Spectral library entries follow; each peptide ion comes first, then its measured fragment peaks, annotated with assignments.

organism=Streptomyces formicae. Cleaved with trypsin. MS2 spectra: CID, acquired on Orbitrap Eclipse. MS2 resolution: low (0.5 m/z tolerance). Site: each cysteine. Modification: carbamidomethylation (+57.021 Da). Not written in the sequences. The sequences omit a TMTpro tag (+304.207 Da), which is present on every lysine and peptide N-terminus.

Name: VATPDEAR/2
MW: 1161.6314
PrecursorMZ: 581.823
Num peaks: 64
175.11 55 y1
230.21 40
246.12 560 y2
305.15 41
340.17 25
342.16 39
357.16 64 y3-H2O
375.17 742 y3
376.20 82
404.31 338 b1
450.21 26
475.30 185 b2
491.34 45
492.26 56
529.28 42
532.26 77
546.51 40
548.38 41 a3
558.17 39
558.53 32
559.78 216
560.32 38
560.75 45
564.20 31
570.20 52 y5-NH3
570.60 30
572.81 315 prec-H2O(2+)
573.35 33
576.37 122 b3
587.30 39 y5
605.56 30
611.80 111
634.73 25
635.82 30
685.95 41
688.27 72 y6
704.95 86
705.31 45
723.91 45
724.30 39
759.42 378 y7
760.42 43
788.47 965 b5
789.43 52 b5+i
889.45 25 a6
917.51 999 b6
918.46 28 b6+i
930.43 27
931.34 31
933.46 94
988.46 142 b7
989.46 24 b7+i
990.51 25
1001.45 123
1002.51 358
1003.54 106
1004.54 134
1005.55 311
1006.53 347
1007.55 406
1008.49 329
1008.92 28
1009.37 33
1036.54 24
Conf.: high

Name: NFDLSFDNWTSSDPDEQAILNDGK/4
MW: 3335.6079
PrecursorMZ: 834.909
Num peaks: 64
418.28 109
419.29 108
451.34 502 y1
508.34 386 y2
509.29 105 y2+i
531.40 153
532.37 159
564.43 151
603.41 206
623.41 359 y3
624.43 107 y3+i
688.41 216
693.44 192
704.47 153
714.34 285
720.35 225 y4-NH3
721.35 127 y4-NH3+i
722.29 461
722.91 999
737.43 432 y4
738.49 241 y4+i
752.40 323 y11(2+)
752.94 331
753.48 150
764.47 238
772.86 142
773.35 371
782.90 138
786.22 400
786.75 323
792.26 135
794.37 206 b4
795.37 164
800.53 163
807.34 175
807.82 109
809.70 105
810.41 487 y12(2+)
811.00 111
813.76 317
814.30 147
814.84 133
817.39 366
850.56 287 y5
851.47 235
896.89 191
897.43 267 y14(2+)
897.89 144
906.91 106
909.36 134
936.51 224
939.58 147
947.43 270 y15(2+)
947.98 495
948.49 270
948.97 122
971.48 186
1028.04 270
1028.57 112 b6
1130.64 411
1179.66 260
1187.95 113
1257.58 128 b8
1340.73 136
Conf.: high

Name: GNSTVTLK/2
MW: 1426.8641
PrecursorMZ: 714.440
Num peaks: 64
230.07 53
305.20 38
362.24 71 b1
451.32 689 y1
476.24 108 b2
563.28 127 b3
564.38 299 y2
609.84 82
636.44 59 a4
646.26 38 b4-H2O
664.35 268 b4
665.43 702 y3
666.41 69 y3+i
678.50 58
679.03 56
679.52 682
680.07 39
687.99 45
689.99 39
691.26 41
692.40 214
696.31 120
696.74 118
697.39 42
705.48 593 prec-H2O(2+)
706.00 412
706.67 60
735.54 57
745.45 107 b5-H2O
763.43 490 b5
764.49 261 y4
846.56 40 b6-H2O
864.45 303 b6
865.49 137
914.00 55
914.43 56
952.60 92 y6
959.54 290 b7-H2O
977.52 512 b7
978.49 79 b7+i
995.50 45
1066.58 111 y7
1123.71 159
1195.69 83
1196.75 66
1198.69 346
1199.66 48
1249.70 42
1251.74 46
1252.62 46
1253.75 37
1255.68 82
1266.70 365
1267.74 865
1268.71 349
1269.72 431
1270.73 908
1271.19 47
1271.72 700
1272.76 904
1273.31 60
1273.77 999
1274.72 135
1298.84 37
Conf.: high

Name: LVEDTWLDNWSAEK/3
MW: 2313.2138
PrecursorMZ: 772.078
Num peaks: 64
427.18 66
451.28 252 y1
452.24 31 y1+i
455.21 209
501.26 63
524.67 46
540.17 31
562.35 48 y2-H2O
568.20 173 y7-H2O(2+)
568.53 32
580.36 309 y2
581.25 129 y2+i
634.15 36
650.81 46
651.40 231 y3
652.12 47
685.24 38
696.00 67 b9(2+)
718.33 90 y9-NH3(2+) or y9-H2O(2+)
718.80 138
719.50 999
720.47 67
723.10 58
727.32 83 y9(2+)
727.97 34
728.74 29
737.21 37
738.40 416 y4
739.28 75 y4+i
739.68 36
754.37 79
760.42 254
760.94 37
762.91 32
780.71 45
788.88 617 b10(2+)
789.38 401
789.92 32
823.38 63 b11-H2O(2+)
823.88 68
824.40 83
831.64 33
832.38 197 b11(2+)
832.93 148
850.37 29
850.89 30
858.80 167 b12-H2O(2+)
859.39 135
862.42 60 b5
907.52 46
907.98 29
910.86 27
919.86 27
923.41 49 b13-H2O(2+)
924.43 57 y5
932.33 67
932.90 70
968.82 34
1048.49 118 b6
1068.74 27
1161.61 51 b7
1162.59 36 b7+i
1276.59 44 b8
1390.63 47 b9
Conf.: high

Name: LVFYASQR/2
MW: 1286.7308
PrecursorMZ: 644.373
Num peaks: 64
219.09 91
230.17 55
286.04 56
305.25 77
338.09 39
356.15 38
373.20 67 y3-NH3
390.29 135 a1 or y3
414.24 88
418.30 448 b1
419.11 38 b1+i
444.20 39 y4-NH3
445.25 129
449.77 52
461.21 77 y4
484.25 41
517.39 334 b2
535.29 143
544.31 49
570.94 450
583.90 174
618.27 43
618.64 53
620.38 61
623.31 56
624.26 114 y5
626.34 122
629.30 67
631.37 125
635.40 276 prec-H2O(2+)
635.89 103
657.35 77
664.47 257 b3
771.46 376 y6
772.39 49 y6+i
827.52 277 b4
843.34 136
870.47 717 y7
871.43 126 y7+i
898.60 403 b5
956.48 105
967.52 49 b6-H2O
983.56 91
985.55 152 b6
1058.58 198
1069.57 319
1070.51 66
1095.60 109 b7-H2O
1113.66 146 b7
1126.63 219
1127.64 807
1128.60 354
1129.61 339
1130.66 893
1131.66 752
1132.28 53
1132.66 999
1133.29 73
1133.66 710
1134.61 71
1140.59 82
1155.58 39
1158.63 62
1161.64 45
Conf.: high

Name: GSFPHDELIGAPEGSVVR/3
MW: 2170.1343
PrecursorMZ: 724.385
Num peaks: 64
272.16 45
415.70 77 b5(2+)
451.16 22
473.26 156 b6(2+)
473.77 29
517.31 35 y5
523.77 24
537.18 36
537.71 536 b7(2+)
538.30 173
580.39 205
585.53 21
593.80 36
594.33 999 b8(2+)
594.85 358
596.31 121 b3
597.24 20 b3+i
636.80 86
637.35 55
641.89 29
642.35 20
650.22 21
650.81 712 b9(2+)
651.35 195
670.23 34
670.94 453
671.67 27
679.03 28
679.48 668 b10(2+)
689.21 31
689.63 52
691.43 22
697.95 21
700.91 62
701.36 41
703.36 21
705.74 23
706.44 73
706.88 21
712.29 22
714.84 296 b11(2+)
715.32 102
715.75 32
743.38 567 y7
744.37 121 y7+i
788.36 43 y15(2+)
814.44 171 y8
815.40 25 y8+i
827.85 21 b13(2+)
830.46 21 b5
871.46 819 y9
872.42 242 y9+i
900.47 27
984.58 350 y10
985.54 128 y10+i
999.38 24
1007.87 22
1069.62 64
1097.61 75 y11
1098.58 46 y11+i
1176.57 61
1226.63 40 y12
1227.61 25 y12+i
1341.66 40 y13
Conf.: high